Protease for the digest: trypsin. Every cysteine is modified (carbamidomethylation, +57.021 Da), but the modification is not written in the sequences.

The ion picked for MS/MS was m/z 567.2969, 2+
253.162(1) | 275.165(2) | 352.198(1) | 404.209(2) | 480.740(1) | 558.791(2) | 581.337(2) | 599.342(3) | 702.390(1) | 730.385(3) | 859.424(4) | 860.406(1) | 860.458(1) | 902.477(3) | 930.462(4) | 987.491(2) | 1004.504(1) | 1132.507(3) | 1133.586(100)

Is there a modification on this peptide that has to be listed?
No.

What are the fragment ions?
275.165 y3 +AGK | 404.209 y4 +E | 599.342 b5 | 730.385 b6 +M | 859.424 b7 +E | 930.462 b8 +A | 987.491 b9 +G | 253.162 b2-NH3 | 581.337 b5-H2O | 702.390 a6 | 1133.586 prec

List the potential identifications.
IRELSMEAGK
P(correct): 99%

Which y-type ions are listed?
y3 and y4.

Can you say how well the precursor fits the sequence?
The theoretical value, m/z 567.3028, yields a relative error of -10.4 ppm.

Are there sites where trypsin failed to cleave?
Total missed: 1 (after R2).

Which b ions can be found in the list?
b5, b6, b7, b8 and b9.